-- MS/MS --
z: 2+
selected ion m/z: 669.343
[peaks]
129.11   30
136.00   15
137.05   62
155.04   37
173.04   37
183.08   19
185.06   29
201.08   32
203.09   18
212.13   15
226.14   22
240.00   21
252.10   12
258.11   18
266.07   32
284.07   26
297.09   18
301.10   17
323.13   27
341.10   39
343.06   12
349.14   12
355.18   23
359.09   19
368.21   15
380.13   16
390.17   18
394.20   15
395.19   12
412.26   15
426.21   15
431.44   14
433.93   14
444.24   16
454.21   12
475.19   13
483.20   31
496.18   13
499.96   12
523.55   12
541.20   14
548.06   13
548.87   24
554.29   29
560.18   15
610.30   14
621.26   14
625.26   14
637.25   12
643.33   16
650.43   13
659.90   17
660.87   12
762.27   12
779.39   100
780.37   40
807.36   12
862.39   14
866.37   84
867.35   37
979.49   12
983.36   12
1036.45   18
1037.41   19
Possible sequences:
1. EATGLSPQAAQEK[Label:13C(6)15N(2)] (0.99)
Elemental formula: C49[13C]6H92N14[15N]2O22
Intensity explained: 54%
Explained peaks:
137.05  y1-H2O
155.04  y1
173.04  a2
183.08  b2-H2O
201.08  b2
266.07  y2-H2O
284.07  y2 or b3-H2O
341.10  b4-H2O
359.09  b4
390.17  y7++
394.20  y3-H2O
412.26  y3
444.24  a5
454.21  b5-H2O
483.20  y4
541.20  b6-H2O
554.29  y5
779.39  y7
780.37  y7 iso1
866.37  y8
867.35  y8 iso1
979.49  y9
1036.45  y10 or b11-H2O
1037.41  b11-NH3

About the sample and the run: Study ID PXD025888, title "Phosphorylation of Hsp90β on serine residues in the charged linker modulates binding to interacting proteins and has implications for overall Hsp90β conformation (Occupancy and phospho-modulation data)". The sample is from Homo sapiens. Instrument used: Orbitrap Fusion. The fragment scans are low resolution (about ±0.5 m/z).